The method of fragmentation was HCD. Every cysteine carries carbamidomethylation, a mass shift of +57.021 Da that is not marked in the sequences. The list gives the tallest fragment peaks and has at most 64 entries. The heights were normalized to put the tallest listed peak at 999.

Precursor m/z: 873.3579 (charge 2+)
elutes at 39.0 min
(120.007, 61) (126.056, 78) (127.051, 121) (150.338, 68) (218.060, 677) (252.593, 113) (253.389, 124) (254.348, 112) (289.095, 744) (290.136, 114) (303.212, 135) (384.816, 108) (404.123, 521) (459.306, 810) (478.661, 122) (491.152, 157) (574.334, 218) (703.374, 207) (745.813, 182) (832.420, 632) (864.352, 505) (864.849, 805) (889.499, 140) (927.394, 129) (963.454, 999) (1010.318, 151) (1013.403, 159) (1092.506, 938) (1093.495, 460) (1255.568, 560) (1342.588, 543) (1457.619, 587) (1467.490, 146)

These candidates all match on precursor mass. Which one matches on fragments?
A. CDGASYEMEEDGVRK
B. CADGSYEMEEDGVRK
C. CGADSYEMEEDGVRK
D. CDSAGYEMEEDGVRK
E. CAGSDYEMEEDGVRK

CGADSYEMEEDGVRK, candidate C. How many b and y ions does each candidate match? 11 for A, 11 for B, 14 for C, 9 for D and 11 for E.

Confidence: high
Fragment ions:
b2 218.060
b3 289.095
y2 303.212
b4 404.123
y4 459.306
b5 491.152
y5 574.334
y6 703.374
y7 832.420
parent-H2O++ 864.352
parent-NH3++ 864.849
y8 963.454
y9 1092.506
y10 1255.568
y11 1342.588
y12 1457.619